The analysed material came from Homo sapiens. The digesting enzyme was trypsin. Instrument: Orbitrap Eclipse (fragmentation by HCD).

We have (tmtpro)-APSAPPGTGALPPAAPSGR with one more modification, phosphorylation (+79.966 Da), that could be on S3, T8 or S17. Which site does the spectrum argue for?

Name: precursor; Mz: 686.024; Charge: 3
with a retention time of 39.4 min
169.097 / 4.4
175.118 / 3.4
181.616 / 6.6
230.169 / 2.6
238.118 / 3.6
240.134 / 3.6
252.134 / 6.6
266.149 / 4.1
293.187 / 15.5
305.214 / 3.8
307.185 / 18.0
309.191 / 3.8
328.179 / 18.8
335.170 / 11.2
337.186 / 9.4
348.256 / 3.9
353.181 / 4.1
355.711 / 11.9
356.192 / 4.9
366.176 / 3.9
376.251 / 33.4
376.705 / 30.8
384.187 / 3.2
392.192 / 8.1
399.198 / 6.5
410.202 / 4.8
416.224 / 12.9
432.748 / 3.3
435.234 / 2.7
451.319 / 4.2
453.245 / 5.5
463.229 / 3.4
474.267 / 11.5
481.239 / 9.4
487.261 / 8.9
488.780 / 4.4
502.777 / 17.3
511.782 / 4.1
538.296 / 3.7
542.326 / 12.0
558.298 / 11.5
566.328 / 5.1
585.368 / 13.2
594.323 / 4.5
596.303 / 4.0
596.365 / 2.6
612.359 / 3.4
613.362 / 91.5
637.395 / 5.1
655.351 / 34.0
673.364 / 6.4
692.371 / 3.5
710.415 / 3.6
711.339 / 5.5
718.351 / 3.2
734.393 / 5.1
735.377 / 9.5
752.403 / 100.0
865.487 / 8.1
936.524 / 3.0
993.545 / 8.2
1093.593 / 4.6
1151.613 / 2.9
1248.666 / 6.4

The answer is S3, corresponding to (tmtpro)-APS(ph)APPGTGALPPAAPSGR. What is seen for y15^2 at 673.364, b4 at 711.339 and y14 at 1248.666 fits S3 and does not fit T8. The modification must be on S3, not on S17, to fit y8^2 at 376.705, y7 at 655.351 and y8 at 752.403.

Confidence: high, 99%
Ion assignments:
| m/z | ion |
|---|---|
| 752.403 | y8 |
| 613.362 | b4-H3PO4 |
| 655.351 | y7 |
| 376.251 | b1 |
| 376.705 | y8^2 |
| 328.179 | y7^2 |
| 416.224 | y4 |
| 542.326 | b3-H3PO4 |
| 558.298 | y6 |
| 735.377 | y8-NH3 |
| 337.186 | internal PPAA |
| 481.239 | internal PPGTGA |
| 487.261 | y5 |
| 993.545 | y11 |
| 865.487 | y9 |
| 252.134 | internal PPG |
| 399.198 | y4-NH3 |
| 1248.666 | y14 |
| 673.364 | y15^2 |
| 711.339 | b4 |
| 734.393 | y8-H2O |
| 410.202 | internal PPGTG |
| 1093.593 | b10-H3PO4 |
| 169.097 | internal AP |
| 266.149 | internal APP |
| 353.181 | internal PPGT |
| 348.256 | a1 |
| 305.214 | cleaved tag |
| 710.415 | b5-H3PO4 |
| 240.134 | internal PAA |
| 175.118 | y1 |
| 384.187 | internal PGTGA |
| 936.524 | y10 |
| 1151.613 | y13 |